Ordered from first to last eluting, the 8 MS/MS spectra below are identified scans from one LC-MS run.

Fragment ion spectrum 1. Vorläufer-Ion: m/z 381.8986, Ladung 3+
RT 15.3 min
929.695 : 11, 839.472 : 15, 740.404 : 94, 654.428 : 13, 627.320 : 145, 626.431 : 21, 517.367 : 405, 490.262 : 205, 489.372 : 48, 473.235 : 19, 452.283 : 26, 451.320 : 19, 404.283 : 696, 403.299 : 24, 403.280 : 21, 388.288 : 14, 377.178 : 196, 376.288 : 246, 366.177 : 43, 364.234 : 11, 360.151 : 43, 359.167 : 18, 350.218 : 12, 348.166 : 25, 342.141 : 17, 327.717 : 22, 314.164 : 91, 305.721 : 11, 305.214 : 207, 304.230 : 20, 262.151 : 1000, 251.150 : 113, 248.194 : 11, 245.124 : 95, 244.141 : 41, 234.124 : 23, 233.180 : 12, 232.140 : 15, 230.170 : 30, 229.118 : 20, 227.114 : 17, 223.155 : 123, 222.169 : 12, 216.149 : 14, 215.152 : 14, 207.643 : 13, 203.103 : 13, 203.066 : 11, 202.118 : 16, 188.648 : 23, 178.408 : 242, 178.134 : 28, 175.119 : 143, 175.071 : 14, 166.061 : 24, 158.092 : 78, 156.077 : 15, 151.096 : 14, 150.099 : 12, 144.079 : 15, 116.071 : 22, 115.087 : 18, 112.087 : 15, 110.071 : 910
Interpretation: [TMTpro]-VLHIDSR 0.99
Precursor mass error: +0.6 ppm
Explained intensity: 86%
Bonds covered: 6 of 6
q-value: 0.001
Fragment matches:
929.695 : 11 [none], 839.472 : 15 [none], 740.404 : 94 [y(6)], 654.428 : 13 [b(3)], 627.320 : 145 [y(5)], 626.431 : 21 [a(3)], 517.367 : 405 [b(2)], 490.262 : 205 [y(4)], 489.372 : 48 [a(2)], 473.235 : 19 [y(4)-NH3], 452.283 : 26 [none], 451.320 : 19 [none], 404.283 : 696 [b(1)], 403.299 : 24 [none], 403.280 : 21 [none], 388.288 : 14 [none], 377.178 : 196 [y(3)], 376.288 : 246 [a(1)], 366.177 : 43 [int HID], 364.234 : 11 [int LHI], 360.151 : 43 [y(3)-NH3], 359.167 : 18 [y(3)-H2O], 350.218 : 12 [none], 348.166 : 25 [none], 342.141 : 17 [none], 327.717 : 22 [b(3)++], 314.164 : 91 [y(5)++], 305.721 : 11 [none], 305.214 : 207 [intact tag], 304.230 : 20 [none], 262.151 : 1000 [y(2)], 251.150 : 113 [int LH], 248.194 : 11 [none], 245.124 : 95 [y(2)-NH3], 244.141 : 41 [y(2)-H2O], 234.124 : 23 [none], 233.180 : 12 [none], 232.140 : 15 [none], 230.170 : 30 [none], 229.118 : 20 [int ID], 227.114 : 17 [none], 223.155 : 123 [int LH-CO], 222.169 : 12 [none], 216.149 : 14 [none], 215.152 : 14 [none], 207.643 : 13 [none], 203.103 : 13 [none], 203.066 : 11 [int DS], 202.118 : 16 [none], 188.648 : 23 [none], 178.408 : 242 [none], 178.134 : 28 [none], 175.119 : 143 [y(1)], 175.071 : 14 [int DS-CO], 166.061 : 24 [none], 158.092 : 78 [y(1)-NH3], 156.077 : 15 [none], 151.096 : 14 [none], 150.099 : 12 [none], 144.079 : 15 [none], 116.071 : 22 [none], 115.087 : 18 [none], 112.087 : 15 [imm(R-NH3)], 110.071 : 910 [imm(H)]

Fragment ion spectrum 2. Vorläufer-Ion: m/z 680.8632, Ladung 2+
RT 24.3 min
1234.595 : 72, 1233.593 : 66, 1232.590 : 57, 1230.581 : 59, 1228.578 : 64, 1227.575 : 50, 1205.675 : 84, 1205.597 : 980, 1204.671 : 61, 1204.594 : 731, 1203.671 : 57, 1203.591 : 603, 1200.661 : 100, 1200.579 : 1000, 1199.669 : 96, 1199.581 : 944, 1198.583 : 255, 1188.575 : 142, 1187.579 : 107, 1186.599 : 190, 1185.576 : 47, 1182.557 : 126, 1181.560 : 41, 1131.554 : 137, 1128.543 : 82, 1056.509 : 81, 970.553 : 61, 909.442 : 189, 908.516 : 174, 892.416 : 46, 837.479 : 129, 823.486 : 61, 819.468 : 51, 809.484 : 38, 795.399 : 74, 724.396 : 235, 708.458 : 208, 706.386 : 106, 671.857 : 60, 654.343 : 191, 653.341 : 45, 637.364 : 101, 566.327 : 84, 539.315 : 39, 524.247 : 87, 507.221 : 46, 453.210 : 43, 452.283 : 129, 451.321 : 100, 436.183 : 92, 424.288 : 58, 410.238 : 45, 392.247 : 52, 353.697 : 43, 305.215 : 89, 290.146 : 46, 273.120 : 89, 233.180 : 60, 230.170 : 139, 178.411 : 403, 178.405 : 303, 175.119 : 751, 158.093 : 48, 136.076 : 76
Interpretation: [TMTpro]-FNASIAYDR 0.99
Precursor mass error: +0.8 ppm
Explained intensity: 28%
Bonds covered: 8 of 8
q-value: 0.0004
Fragment matches:
1234.595 : 72 [none], 1233.593 : 66 [none], 1232.590 : 57 [none], 1230.581 : 59 [none], 1228.578 : 64 [none], 1227.575 : 50 [none], 1205.675 : 84 [none], 1205.597 : 980 [none], 1204.671 : 61 [none], 1204.594 : 731 [none], 1203.671 : 57 [none], 1203.591 : 603 [none], 1200.661 : 100 [none], 1200.579 : 1000 [none], 1199.669 : 96 [none], 1199.581 : 944 [none], 1198.583 : 255 [none], 1188.575 : 142 [none], 1187.579 : 107 [none], 1186.599 : 190 [b(8)], 1185.576 : 47 [none], 1182.557 : 126 [none], 1181.560 : 41 [none], 1131.554 : 137 [none], 1128.543 : 82 [none], 1056.509 : 81 [none], 970.553 : 61 [none], 909.442 : 189 [y(8)], 908.516 : 174 [b(6)], 892.416 : 46 [y(8)-NH3], 837.479 : 129 [b(5)], 823.486 : 61 [none], 819.468 : 51 [b(5)-H2O], 809.484 : 38 [a(5)], 795.399 : 74 [y(7)], 724.396 : 235 [b(4)], 708.458 : 208 [none], 706.386 : 106 [b(4)-H2O], 671.857 : 60 [parent-H2O++], 654.343 : 191 [none], 653.341 : 45 [none], 637.364 : 101 [b(3)], 566.327 : 84 [b(2)], 539.315 : 39 [none], 524.247 : 87 [y(4)], 507.221 : 46 [y(4)-NH3], 453.210 : 43 [y(3)], 452.283 : 129 [b(1)], 451.321 : 100 [none], 436.183 : 92 [y(3)-NH3], 424.288 : 58 [a(1)], 410.238 : 45 [none], 392.247 : 52 [none], 353.697 : 43 [none], 305.215 : 89 [intact tag], 290.146 : 46 [y(2)], 273.120 : 89 [y(2)-NH3], 233.180 : 60 [none], 230.170 : 139 [none], 178.411 : 403 [none], 178.405 : 303 [none], 175.119 : 751 [y(1)], 158.093 : 48 [y(1)-NH3], 136.076 : 76 [imm(Y)]

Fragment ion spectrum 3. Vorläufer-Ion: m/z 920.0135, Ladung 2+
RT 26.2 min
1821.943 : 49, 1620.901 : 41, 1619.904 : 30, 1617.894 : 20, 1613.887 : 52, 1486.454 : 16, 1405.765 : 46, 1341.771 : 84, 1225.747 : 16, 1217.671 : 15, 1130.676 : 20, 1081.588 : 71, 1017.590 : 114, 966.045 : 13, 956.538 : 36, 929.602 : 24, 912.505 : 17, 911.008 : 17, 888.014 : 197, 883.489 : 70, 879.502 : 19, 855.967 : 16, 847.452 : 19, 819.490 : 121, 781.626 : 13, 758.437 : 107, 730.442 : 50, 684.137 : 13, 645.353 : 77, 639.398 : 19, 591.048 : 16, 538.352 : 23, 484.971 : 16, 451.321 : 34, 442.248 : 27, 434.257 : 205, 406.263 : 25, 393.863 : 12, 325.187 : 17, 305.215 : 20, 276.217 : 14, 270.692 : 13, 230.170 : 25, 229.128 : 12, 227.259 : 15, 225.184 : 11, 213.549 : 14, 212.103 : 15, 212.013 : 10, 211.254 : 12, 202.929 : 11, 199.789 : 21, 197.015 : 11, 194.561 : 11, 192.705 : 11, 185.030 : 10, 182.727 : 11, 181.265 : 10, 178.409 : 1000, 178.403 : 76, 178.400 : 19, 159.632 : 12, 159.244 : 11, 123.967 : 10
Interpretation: [TMTpro]-EPNLPTPM[Oxidation]TSK[TMTpro] 0.99
Precursor mass error: +1.1 ppm
Explained intensity: 44%
Bonds covered: 7 of 10
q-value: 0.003
Fragment matches:
1821.943 : 49 [none], 1620.901 : 41 [none], 1619.904 : 30 [none], 1617.894 : 20 [none], 1613.887 : 52 [none], 1486.454 : 16 [none], 1405.765 : 46 [y(10)], 1341.771 : 84 [y(10)-CH4SO], 1225.747 : 16 [none], 1217.671 : 15 [none], 1130.676 : 20 [y(8)-CH4SO], 1081.588 : 71 [y(7)], 1017.590 : 114 [y(7)-CH4SO], 966.045 : 13 [none], 956.538 : 36 [b(6)], 929.602 : 24 [none], 912.505 : 17 [none], 911.008 : 17 [parent-H2O++], 888.014 : 197 [parent-CH4SO++], 883.489 : 70 [y(5)], 879.502 : 19 [none], 855.967 : 16 [none], 847.452 : 19 [none], 819.490 : 121 [y(5)-CH4SO], 781.626 : 13 [none], 758.437 : 107 [b(4)], 730.442 : 50 [a(4)], 684.137 : 13 [none], 645.353 : 77 [b(3)], 639.398 : 19 [y(3)], 591.048 : 16 [none], 538.352 : 23 [y(2)], 484.971 : 16 [none], 451.321 : 34 [y(1)], 442.248 : 27 [y(5)++], 434.257 : 205 [b(1)], 406.263 : 25 [a(1)], 393.863 : 12 [none], 325.187 : 17 [int PNL], 305.215 : 20 [intact tag], 276.217 : 14 [none], 270.692 : 13 [none], 230.170 : 25 [none], 229.128 : 12 [none], 227.259 : 15 [none], 225.184 : 11 [none], 213.549 : 14 [none], 212.103 : 15 [none], 212.013 : 10 [none], 211.254 : 12 [none], 202.929 : 11 [none], 199.789 : 21 [none], 197.015 : 11 [none], 194.561 : 11 [none], 192.705 : 11 [none], 185.030 : 10 [none], 182.727 : 11 [none], 181.265 : 10 [none], 178.409 : 1000 [none], 178.403 : 76 [none], 178.400 : 19 [none], 159.632 : 12 [none], 159.244 : 11 [none], 123.967 : 10 [none]

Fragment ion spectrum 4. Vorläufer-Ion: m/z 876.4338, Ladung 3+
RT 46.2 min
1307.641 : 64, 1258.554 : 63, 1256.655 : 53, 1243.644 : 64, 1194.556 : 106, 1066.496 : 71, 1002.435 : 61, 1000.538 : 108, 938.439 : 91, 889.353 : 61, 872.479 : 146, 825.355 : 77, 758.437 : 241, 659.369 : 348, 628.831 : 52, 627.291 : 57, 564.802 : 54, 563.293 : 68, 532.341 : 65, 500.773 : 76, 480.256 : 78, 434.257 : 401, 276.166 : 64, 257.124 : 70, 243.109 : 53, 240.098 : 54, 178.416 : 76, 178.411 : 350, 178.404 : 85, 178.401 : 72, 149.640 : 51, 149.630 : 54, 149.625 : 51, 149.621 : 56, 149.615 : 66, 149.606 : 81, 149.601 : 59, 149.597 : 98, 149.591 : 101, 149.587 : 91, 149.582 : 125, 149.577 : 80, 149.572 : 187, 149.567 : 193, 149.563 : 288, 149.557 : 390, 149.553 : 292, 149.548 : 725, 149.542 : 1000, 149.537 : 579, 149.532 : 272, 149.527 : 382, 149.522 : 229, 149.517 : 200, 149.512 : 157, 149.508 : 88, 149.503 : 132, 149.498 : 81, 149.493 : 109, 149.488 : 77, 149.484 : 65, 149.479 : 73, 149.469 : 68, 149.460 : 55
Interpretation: [TMTpro]-EPQVNQQQLQQLM[Oxidation]DM[Oxidation]GFTR 0.99
Precursor mass error: -0.3 ppm
Explained intensity: 22%
Bonds covered: 12 of 18
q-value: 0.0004
Fragment matches:
1307.641 : 64 [y(11)-CH4SO], 1258.554 : 63 [y(10)], 1256.655 : 53 [b(8)], 1243.644 : 64 [none], 1194.556 : 106 [y(10)-CH4SO], 1066.496 : 71 [y(9)-CH4SO], 1002.435 : 61 [y(8)], 1000.538 : 108 [b(6)], 938.439 : 91 [y(8)-CH4SO], 889.353 : 61 [y(7)], 872.479 : 146 [b(5)], 825.355 : 77 [y(7)-CH4SO], 758.437 : 241 [b(4)], 659.369 : 348 [b(3)], 628.831 : 52 [none], 627.291 : 57 [y(5)], 564.802 : 54 [none], 563.293 : 68 [y(5)-CH4SO], 532.341 : 65 [none], 500.773 : 76 [none], 480.256 : 78 [y(4)], 434.257 : 401 [b(1)], 276.166 : 64 [y(2)], 257.124 : 70 [none], 243.109 : 53 [none], 240.098 : 54 [none], 178.416 : 76 [none], 178.411 : 350 [none], 178.404 : 85 [none], 178.401 : 72 [none], 149.640 : 51 [none], 149.630 : 54 [none], 149.625 : 51 [none], 149.621 : 56 [none], 149.615 : 66 [none], 149.606 : 81 [none], 149.601 : 59 [none], 149.597 : 98 [none], 149.591 : 101 [none], 149.587 : 91 [none], 149.582 : 125 [none], 149.577 : 80 [none], 149.572 : 187 [none], 149.567 : 193 [none], 149.563 : 288 [none], 149.557 : 390 [none], 149.553 : 292 [none], 149.548 : 725 [none], 149.542 : 1000 [none], 149.537 : 579 [none], 149.532 : 272 [none], 149.527 : 382 [none], 149.522 : 229 [none], 149.517 : 200 [none], 149.512 : 157 [none], 149.508 : 88 [none], 149.503 : 132 [none], 149.498 : 81 [none], 149.493 : 109 [none], 149.488 : 77 [none], 149.484 : 65 [none], 149.479 : 73 [none], 149.469 : 68 [none], 149.460 : 55 [none]

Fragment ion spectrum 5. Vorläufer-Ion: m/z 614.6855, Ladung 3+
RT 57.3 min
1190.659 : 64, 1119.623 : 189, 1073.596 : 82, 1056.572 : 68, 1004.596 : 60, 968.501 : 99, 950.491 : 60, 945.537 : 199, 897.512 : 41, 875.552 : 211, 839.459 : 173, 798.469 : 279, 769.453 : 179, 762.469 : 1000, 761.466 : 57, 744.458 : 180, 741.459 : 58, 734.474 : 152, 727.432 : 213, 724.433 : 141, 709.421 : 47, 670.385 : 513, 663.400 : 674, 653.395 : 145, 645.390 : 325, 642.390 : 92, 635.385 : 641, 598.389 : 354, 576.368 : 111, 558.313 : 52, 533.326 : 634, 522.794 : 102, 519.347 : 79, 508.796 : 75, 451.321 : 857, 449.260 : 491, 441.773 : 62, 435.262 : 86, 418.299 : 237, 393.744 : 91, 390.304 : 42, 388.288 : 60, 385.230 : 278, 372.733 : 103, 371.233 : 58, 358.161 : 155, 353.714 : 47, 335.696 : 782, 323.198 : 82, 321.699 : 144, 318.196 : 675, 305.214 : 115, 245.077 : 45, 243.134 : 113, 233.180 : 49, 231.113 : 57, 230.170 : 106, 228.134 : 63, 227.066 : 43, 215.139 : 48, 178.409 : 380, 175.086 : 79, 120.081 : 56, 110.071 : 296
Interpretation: [TMTpro]-LDHVQFAEFK[TMTpro] 0.99
Precursor mass error: +0.8 ppm
Explained intensity: 47%
Bonds covered: 9 of 9
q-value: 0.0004
Fragment matches:
1190.659 : 64 [none], 1119.623 : 189 [none], 1073.596 : 82 [y(6)], 1056.572 : 68 [y(6)-NH3], 1004.596 : 60 [none], 968.501 : 99 [none], 950.491 : 60 [none], 945.537 : 199 [y(5)], 897.512 : 41 [b(5)], 875.552 : 211 [none], 839.459 : 173 [none], 798.469 : 279 [y(4)], 769.453 : 179 [b(4)], 762.469 : 1000 [none], 761.466 : 57 [none], 744.458 : 180 [none], 741.459 : 58 [a(4)], 734.474 : 152 [none], 727.432 : 213 [y(3)], 724.433 : 141 [none], 709.421 : 47 [y(3)-H2O], 670.385 : 513 [b(3)], 663.400 : 674 [none], 653.395 : 145 [none], 645.390 : 325 [none], 642.390 : 92 [a(3)], 635.385 : 641 [none], 598.389 : 354 [y(2)], 576.368 : 111 [none], 558.313 : 52 [b(7)++], 533.326 : 634 [b(2)], 522.794 : 102 [b(6)++], 519.347 : 79 [none], 508.796 : 75 [none], 451.321 : 857 [y(1)], 449.260 : 491 [b(5)++], 441.773 : 62 [none], 435.262 : 86 [none], 418.299 : 237 [b(1)], 393.744 : 91 [none], 390.304 : 42 [a(1)], 388.288 : 60 [none], 385.230 : 278 [b(4)++], 372.733 : 103 [none], 371.233 : 58 [none], 358.161 : 155 [none], 353.714 : 47 [none], 335.696 : 782 [b(3)++], 323.198 : 82 [none], 321.699 : 144 [none], 318.196 : 675 [none], 305.214 : 115 [intact tag], 245.077 : 45 [none], 243.134 : 113 [none], 233.180 : 49 [none], 231.113 : 57 [none], 230.170 : 106 [none], 228.134 : 63 [int VQ], 227.066 : 43 [none], 215.139 : 48 [none], 178.409 : 380 [none], 175.086 : 79 [none], 120.081 : 56 [imm(F)], 110.071 : 296 [imm(H)]

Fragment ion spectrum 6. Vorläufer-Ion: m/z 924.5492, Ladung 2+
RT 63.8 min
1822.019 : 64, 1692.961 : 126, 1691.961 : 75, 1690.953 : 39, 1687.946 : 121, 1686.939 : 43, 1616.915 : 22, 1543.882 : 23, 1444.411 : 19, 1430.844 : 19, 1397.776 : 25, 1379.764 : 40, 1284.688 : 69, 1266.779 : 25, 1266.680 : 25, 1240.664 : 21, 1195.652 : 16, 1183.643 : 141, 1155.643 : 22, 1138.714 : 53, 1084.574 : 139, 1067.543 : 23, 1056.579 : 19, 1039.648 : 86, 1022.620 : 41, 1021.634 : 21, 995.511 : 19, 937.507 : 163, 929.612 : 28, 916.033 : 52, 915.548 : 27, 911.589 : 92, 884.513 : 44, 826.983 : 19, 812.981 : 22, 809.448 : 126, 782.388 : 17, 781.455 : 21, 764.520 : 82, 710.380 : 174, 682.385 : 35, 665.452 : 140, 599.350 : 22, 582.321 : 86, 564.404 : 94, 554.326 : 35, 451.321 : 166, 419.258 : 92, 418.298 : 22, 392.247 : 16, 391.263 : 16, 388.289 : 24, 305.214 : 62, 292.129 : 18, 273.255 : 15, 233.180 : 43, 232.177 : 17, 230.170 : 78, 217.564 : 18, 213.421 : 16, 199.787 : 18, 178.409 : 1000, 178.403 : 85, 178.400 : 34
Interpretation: [TMTpro]-NYQVQFVTLK[TMTpro] 0.99
Precursor mass error: +2.0 ppm
Explained intensity: 51%
Bonds covered: 9 of 9
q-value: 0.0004
Fragment matches:
1822.019 : 64 [none], 1692.961 : 126 [none], 1691.961 : 75 [none], 1690.953 : 39 [none], 1687.946 : 121 [none], 1686.939 : 43 [none], 1616.915 : 22 [none], 1543.882 : 23 [none], 1444.411 : 19 [none], 1430.844 : 19 [none], 1397.776 : 25 [b(9)], 1379.764 : 40 [b(9)-H2O], 1284.688 : 69 [b(8)], 1266.779 : 25 [y(8)], 1266.680 : 25 [b(8)-H2O], 1240.664 : 21 [none], 1195.652 : 16 [none], 1183.643 : 141 [b(7)], 1155.643 : 22 [a(7)], 1138.714 : 53 [y(7)], 1084.574 : 139 [b(6)], 1067.543 : 23 [b(6)-NH3], 1056.579 : 19 [a(6)], 1039.648 : 86 [y(6)], 1022.620 : 41 [y(6)-NH3], 1021.634 : 21 [y(6)-H2O], 995.511 : 19 [none], 937.507 : 163 [b(5)], 929.612 : 28 [none], 916.033 : 52 [parent-NH3++], 915.548 : 27 [parent-H2O++], 911.589 : 92 [y(5)], 884.513 : 44 [none], 826.983 : 19 [none], 812.981 : 22 [none], 809.448 : 126 [b(4)], 782.388 : 17 [none], 781.455 : 21 [a(4)], 764.520 : 82 [y(4)], 710.380 : 174 [b(3)], 682.385 : 35 [a(3)], 665.452 : 140 [y(3)], 599.350 : 22 [none], 582.321 : 86 [b(2)], 564.404 : 94 [y(2)], 554.326 : 35 [a(2)], 451.321 : 166 [y(1)], 419.258 : 92 [b(1)], 418.298 : 22 [none], 392.247 : 16 [none], 391.263 : 16 [a(1)], 388.289 : 24 [none], 305.214 : 62 [intact tag], 292.129 : 18 [int YQ], 273.255 : 15 [none], 233.180 : 43 [none], 232.177 : 17 [none], 230.170 : 78 [none], 217.564 : 18 [none], 213.421 : 16 [none], 199.787 : 18 [none], 178.409 : 1000 [none], 178.403 : 85 [none], 178.400 : 34 [none]

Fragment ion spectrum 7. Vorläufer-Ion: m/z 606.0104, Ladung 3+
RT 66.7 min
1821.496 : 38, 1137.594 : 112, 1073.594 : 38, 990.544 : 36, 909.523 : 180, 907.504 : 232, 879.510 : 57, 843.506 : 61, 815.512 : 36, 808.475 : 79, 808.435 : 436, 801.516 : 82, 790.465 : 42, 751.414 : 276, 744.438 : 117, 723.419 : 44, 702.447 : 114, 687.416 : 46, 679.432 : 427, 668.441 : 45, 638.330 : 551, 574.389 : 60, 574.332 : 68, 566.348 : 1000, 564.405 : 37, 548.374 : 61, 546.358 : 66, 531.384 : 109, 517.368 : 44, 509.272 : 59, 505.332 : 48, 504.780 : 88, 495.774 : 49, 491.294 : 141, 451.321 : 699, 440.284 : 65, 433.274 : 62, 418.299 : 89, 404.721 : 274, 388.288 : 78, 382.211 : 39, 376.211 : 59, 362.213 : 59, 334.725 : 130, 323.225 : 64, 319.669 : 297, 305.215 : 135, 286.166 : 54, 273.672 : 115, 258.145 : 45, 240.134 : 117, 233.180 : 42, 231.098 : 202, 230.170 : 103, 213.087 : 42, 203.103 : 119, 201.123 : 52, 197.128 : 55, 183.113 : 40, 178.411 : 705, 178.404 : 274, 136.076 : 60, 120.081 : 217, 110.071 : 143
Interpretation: [TMTpro]-WM[Oxidation]IGVTEIDK[TMTpro] 0.99
Precursor mass error: -0.2 ppm
Explained intensity: 58%
Bonds covered: 9 of 9
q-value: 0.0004
Fragment matches:
1821.496 : 38 [none], 1137.594 : 112 [b(7)], 1073.594 : 38 [b(7)-CH4SO], 990.544 : 36 [b(6)-H2O], 909.523 : 180 [y(5)], 907.504 : 232 [b(5)], 879.510 : 57 [a(5)], 843.506 : 61 [b(5)-CH4SO], 815.512 : 36 [none], 808.475 : 79 [y(4)], 808.435 : 436 [b(4)], 801.516 : 82 [none], 790.465 : 42 [y(4)-H2O], 751.414 : 276 [b(3)], 744.438 : 117 [b(4)-CH4SO], 723.419 : 44 [a(3)], 702.447 : 114 [none], 687.416 : 46 [b(3)-CH4SO], 679.432 : 427 [y(3)], 668.441 : 45 [none], 638.330 : 551 [b(2)], 574.389 : 60 [none], 574.332 : 68 [b(2)-CH4SO], 566.348 : 1000 [y(2)], 564.405 : 37 [none], 548.374 : 61 [none], 546.358 : 66 [none], 531.384 : 109 [none], 517.368 : 44 [none], 509.272 : 59 [none], 505.332 : 48 [none], 504.780 : 88 [none], 495.774 : 49 [none], 491.294 : 141 [b(1)], 451.321 : 699 [y(1)], 440.284 : 65 [none], 433.274 : 62 [none], 418.299 : 89 [none], 404.721 : 274 [none], 388.288 : 78 [none], 382.211 : 39 [none], 376.211 : 59 [none], 362.213 : 59 [none], 334.725 : 130 [none], 323.225 : 64 [none], 319.669 : 297 [none], 305.215 : 135 [intact tag], 286.166 : 54 [none], 273.672 : 115 [none], 258.145 : 45 [int GVT], 240.134 : 117 [int GVT-H2O], 233.180 : 42 [none], 231.098 : 202 [int TE], 230.170 : 103 [none], 213.087 : 42 [int TE-H2O], 203.103 : 119 [int TE-CO], 201.123 : 52 [int VT], 197.128 : 55 [none], 183.113 : 40 [int VT-H2O], 178.411 : 705 [none], 178.404 : 274 [none], 136.076 : 60 [none], 120.081 : 217 [none], 110.071 : 143 [none]

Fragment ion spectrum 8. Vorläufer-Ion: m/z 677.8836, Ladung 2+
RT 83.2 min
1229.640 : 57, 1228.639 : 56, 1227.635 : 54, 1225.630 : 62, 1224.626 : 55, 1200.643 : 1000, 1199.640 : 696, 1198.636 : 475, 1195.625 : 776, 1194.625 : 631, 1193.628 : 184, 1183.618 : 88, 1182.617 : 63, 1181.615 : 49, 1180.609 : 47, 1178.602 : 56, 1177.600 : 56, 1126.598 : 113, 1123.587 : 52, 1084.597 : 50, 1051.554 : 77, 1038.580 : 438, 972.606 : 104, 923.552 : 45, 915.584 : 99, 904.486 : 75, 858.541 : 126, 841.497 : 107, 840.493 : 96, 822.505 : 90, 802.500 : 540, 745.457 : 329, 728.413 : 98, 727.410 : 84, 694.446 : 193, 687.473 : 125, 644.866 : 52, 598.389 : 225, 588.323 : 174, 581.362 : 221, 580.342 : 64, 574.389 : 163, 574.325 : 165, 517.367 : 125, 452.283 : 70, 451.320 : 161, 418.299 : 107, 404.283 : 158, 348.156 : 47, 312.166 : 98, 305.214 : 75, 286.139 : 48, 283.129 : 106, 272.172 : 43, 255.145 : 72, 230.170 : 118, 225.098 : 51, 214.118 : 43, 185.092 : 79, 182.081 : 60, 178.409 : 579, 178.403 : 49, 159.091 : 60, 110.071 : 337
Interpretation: [TMTpro]-FQFLWGPR 0.90
Precursor mass error: +0.6 ppm
Explained intensity: 6%
Bonds covered: 5 of 7
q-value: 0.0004
Fragment matches:
1229.640 : 57 [none], 1228.639 : 56 [none], 1227.635 : 54 [none], 1225.630 : 62 [none], 1224.626 : 55 [none], 1200.643 : 1000 [none], 1199.640 : 696 [none], 1198.636 : 475 [none], 1195.625 : 776 [none], 1194.625 : 631 [none], 1193.628 : 184 [none], 1183.618 : 88 [none], 1182.617 : 63 [none], 1181.615 : 49 [none], 1180.609 : 47 [none], 1178.602 : 56 [none], 1177.600 : 56 [none], 1126.598 : 113 [none], 1123.587 : 52 [none], 1084.597 : 50 [none], 1051.554 : 77 [none], 1038.580 : 438 [none], 972.606 : 104 [none], 923.552 : 45 [none], 915.584 : 99 [none], 904.486 : 75 [none], 858.541 : 126 [none], 841.497 : 107 [none], 840.493 : 96 [b(4)], 822.505 : 90 [none], 802.500 : 540 [none], 745.457 : 329 [none], 728.413 : 98 [none], 727.410 : 84 [b(3)], 694.446 : 193 [none], 687.473 : 125 [none], 644.866 : 52 [none], 598.389 : 225 [none], 588.323 : 174 [none], 581.362 : 221 [none], 580.342 : 64 [b(2)], 574.389 : 163 [none], 574.325 : 165 [none], 517.367 : 125 [none], 452.283 : 70 [b(1)], 451.320 : 161 [none], 418.299 : 107 [none], 404.283 : 158 [none], 348.156 : 47 [none], 312.166 : 98 [y(3)-NH3], 305.214 : 75 [intact tag], 286.139 : 48 [none], 283.129 : 106 [none], 272.172 : 43 [y(2)], 255.145 : 72 [y(2)-NH3], 230.170 : 118 [none], 225.098 : 51 [none], 214.118 : 43 [none], 185.092 : 79 [none], 182.081 : 60 [none], 178.409 : 579 [none], 178.403 : 49 [none], 159.091 : 60 [imm(W)], 110.071 : 337 [none]

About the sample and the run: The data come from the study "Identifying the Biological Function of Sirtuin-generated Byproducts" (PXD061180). The sample originates from Homo sapiens. Conditions of this sample: strain: HCT116; material: cell lysate; extract: soluble fraction after 48-58 °C heat gradient; multiplexed treatments: water control, O-acetyl-ADP-ribose, ADP-ribose, nicotinamide, NAD, AMP (1 mM each). Protein digestion was performed with trypsin. Mass spectrometer Orbitrap Fusion Lumos, fragmentation HCD.